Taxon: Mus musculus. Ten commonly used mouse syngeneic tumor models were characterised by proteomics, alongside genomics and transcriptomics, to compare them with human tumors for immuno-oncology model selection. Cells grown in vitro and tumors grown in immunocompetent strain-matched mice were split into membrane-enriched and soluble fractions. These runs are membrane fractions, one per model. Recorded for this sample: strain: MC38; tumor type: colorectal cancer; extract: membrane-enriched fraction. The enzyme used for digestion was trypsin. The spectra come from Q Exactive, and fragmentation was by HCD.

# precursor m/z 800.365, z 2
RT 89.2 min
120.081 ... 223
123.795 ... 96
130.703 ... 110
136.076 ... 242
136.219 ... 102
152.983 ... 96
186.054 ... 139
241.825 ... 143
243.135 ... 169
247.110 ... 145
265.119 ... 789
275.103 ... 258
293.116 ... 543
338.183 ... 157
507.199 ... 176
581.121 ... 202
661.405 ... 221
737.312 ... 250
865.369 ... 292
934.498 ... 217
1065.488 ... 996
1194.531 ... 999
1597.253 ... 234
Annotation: y6 (737.312), y7 (865.369), y9 (1065.488), y10 (1194.531), b2 (293.116), b2-H2O (275.103), a2 (265.119), int(LE) (243.135), immonium Y (136.076)
Proposed sequence: EYLESLQC[Carbamidomethyl]LDSDK
P(correct): 0.90
Other candidates: nothing close
Modified residues: carbamidomethylation on C8 | Formula: C67H106N16O27S | Monoisotopic mass: 1598.7134 Da | Cleavages seen: 5 of 12 | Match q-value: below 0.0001 | Source protein: E3 SUMO-protein ligase RanBP2 (Ranbp2, Q9ERU9) | Residues: 213-225